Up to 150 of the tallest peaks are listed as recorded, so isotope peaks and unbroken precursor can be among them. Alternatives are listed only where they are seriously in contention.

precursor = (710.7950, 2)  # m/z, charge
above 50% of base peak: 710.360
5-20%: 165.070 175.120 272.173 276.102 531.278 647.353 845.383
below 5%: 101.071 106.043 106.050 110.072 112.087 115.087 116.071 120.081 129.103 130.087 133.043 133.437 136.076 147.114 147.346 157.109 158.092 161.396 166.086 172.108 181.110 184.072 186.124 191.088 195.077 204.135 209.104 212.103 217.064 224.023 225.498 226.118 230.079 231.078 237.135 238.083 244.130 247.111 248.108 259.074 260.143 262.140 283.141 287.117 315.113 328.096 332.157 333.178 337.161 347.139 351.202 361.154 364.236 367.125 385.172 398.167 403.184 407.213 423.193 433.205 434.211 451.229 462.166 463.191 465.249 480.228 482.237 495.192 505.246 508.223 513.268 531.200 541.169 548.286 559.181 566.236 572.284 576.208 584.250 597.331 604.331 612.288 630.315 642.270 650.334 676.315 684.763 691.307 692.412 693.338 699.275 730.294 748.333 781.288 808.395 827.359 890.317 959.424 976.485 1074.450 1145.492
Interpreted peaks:
immonium Q 101.071
y1-H2O 129.103
y1-NH3 130.087
immonium C(cam) 133.043
y1 147.114
b2-CH4SO 212.103
int. DN 230.079
y2-H2O 244.130
a2 248.108
b2-NH3 259.074
y2 262.140
b2 276.102
b3-CH4SO 283.141
int. PGC[+57.0215] 315.113
y3 333.178
b3 347.139
int. PTAD 385.172
b4-CH4SO 398.167
y8^2+ 423.193
b4 462.166
y5-H2O 513.268
y5 531.278
b5-NH3 559.181
b5 576.208
int. PGC[+57.0215]PTA 584.250
y6 691.307
b7 730.294
y7 748.333
y8-H2O 827.359
y8 845.383
b8 890.317
y9 959.424
y10 1074.450
y11 1145.492
Best candidate: M[+15.9949]QADNPGC[+57.0215]PTADK, very strong, 99%
Modifications: oxidation on M1 and carbamidomethylation on C8 | Calculated monoisotopic mass: 1419.5759 Da | Explained intensity: 31% | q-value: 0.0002 | Source protein: Thermophilic serine proteinase (SRIMR7_31970, A0ABY3Z8Z8) | Organism: Streptomyces rimosus | Neutral mass: 1419.575 Da | Order not shown by the fragments: M1-Q2, P9-T10

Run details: Organism of origin: Streptomyces rimosus subsp. rimosus. Sample conditions: material: cells. Cleavage enzyme: trypsin. Acquisition instrument: Q Exactive HF. Charge deconvolution was applied to those fragments whose charge was readable.